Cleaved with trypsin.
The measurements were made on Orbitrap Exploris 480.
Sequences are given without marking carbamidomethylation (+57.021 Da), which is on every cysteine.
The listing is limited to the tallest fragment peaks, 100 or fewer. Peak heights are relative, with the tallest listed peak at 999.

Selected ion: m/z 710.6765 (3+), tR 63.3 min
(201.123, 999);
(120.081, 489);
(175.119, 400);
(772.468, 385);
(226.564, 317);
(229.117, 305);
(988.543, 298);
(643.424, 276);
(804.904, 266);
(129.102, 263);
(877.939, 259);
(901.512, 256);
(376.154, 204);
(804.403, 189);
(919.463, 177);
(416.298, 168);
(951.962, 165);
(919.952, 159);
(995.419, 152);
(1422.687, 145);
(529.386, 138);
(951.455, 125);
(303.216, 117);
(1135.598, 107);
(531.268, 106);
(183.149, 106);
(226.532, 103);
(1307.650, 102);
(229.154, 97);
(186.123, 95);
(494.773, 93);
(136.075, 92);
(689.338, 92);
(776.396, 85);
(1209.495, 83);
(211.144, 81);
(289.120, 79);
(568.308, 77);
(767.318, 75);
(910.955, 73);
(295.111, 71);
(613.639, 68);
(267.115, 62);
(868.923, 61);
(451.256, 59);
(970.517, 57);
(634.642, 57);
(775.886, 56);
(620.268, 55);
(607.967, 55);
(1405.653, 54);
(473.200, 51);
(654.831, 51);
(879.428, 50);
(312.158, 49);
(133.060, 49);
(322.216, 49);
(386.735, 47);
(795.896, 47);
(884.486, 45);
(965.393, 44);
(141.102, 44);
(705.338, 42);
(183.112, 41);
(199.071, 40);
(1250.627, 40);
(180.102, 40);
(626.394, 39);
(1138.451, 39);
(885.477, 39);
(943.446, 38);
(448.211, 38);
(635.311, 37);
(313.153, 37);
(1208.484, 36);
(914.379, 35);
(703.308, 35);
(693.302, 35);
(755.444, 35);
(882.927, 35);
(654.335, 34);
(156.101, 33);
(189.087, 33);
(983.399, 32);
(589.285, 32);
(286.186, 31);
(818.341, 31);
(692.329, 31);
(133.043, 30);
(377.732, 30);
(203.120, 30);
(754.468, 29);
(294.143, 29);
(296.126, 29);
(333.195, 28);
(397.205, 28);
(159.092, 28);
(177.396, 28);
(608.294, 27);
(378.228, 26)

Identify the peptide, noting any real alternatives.
DIM(ox)FGKDGDFSEENLIKR
Probability: 0.99

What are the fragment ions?
  120.081 immonium F
  175.119 y1
  186.123 internal-GK
  201.123 a2
  229.117 b2
  267.115 internal-M(ox)F-CO
  286.186 y2-NH3
  295.111 internal-M(ox)F
  303.216 y2
  312.158 b3-CH4SO
  322.216 y5 2+
  376.154 b3
  377.732 y6-H2O 2+
  378.228 y6-NH3 2+
  386.735 y6 2+
  416.298 y3
  451.256 y7 2+
  494.773 y8 2+
  529.386 y4
  568.308 y9 2+
  626.394 y5-NH3
  634.642 y16 3+
  643.424 y5
  654.335 y11 2+
  654.831 y11 2+ iso1
  755.444 y6-NH3
  772.468 y6
  775.886 y13 2+
  795.896 y14-NH3 2+
  804.403 y14 2+
  804.904 y14 2+ iso1
  868.923 y15-H2O 2+
  877.939 y15 2+
  884.486 y7-NH3
  901.512 y7
  919.463 y16-CH4SO 2+
  951.455 y16 2+
  951.962 y16 2+ iso1
  988.543 y8
  995.419 b9
  1135.598 y9
  1250.627 y10
  1307.650 y11
  1405.653 y12-NH3
  1422.687 y12